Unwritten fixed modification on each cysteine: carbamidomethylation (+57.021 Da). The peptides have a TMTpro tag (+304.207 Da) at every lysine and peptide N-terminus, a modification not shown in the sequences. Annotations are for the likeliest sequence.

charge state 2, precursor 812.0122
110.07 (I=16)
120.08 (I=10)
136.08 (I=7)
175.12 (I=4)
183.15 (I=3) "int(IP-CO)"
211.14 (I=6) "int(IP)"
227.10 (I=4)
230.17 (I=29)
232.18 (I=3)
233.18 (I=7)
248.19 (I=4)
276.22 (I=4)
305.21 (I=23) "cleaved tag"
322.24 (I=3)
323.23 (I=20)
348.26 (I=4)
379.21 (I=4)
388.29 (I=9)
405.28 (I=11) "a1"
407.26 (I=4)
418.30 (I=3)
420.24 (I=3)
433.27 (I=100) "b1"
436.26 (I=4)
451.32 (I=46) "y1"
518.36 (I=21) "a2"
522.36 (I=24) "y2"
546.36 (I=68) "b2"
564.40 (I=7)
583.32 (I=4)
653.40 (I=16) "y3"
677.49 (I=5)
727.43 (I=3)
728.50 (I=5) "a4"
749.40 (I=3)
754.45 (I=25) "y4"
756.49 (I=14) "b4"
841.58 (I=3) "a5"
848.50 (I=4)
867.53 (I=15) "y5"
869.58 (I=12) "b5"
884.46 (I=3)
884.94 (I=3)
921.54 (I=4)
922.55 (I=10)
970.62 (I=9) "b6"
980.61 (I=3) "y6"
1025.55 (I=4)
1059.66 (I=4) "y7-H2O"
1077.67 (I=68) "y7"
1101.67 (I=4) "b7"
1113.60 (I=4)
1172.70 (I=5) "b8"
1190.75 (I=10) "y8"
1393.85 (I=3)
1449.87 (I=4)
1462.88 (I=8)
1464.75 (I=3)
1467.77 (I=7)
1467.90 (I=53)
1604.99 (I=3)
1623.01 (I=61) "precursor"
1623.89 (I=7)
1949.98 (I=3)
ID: QIPLLTMAK
Confidence: 99%
Modifications: only the fixed ones
Molecular formula: C62[13C]14H133N13[15N]4O18S
Calculated monoisotopic mass: 1622.0086 Da
Share of listed intensity explained: 66%
Species: Python bivittatus
Measured neutral mass: 1622.010 Da
Order not shown by the fragments: none

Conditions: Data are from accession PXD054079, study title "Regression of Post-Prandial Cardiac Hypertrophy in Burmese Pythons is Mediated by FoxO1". Biological source: Python bivittatus. Sample conditions: material: heart ventricle tissue; mixed: pooled feeding timepoints (TMT multiplex). Protease for the digest: trypsin. Instrument of acquisition: Q Exactive HF-X. Note that fragments of known charge are reported as if singly charged.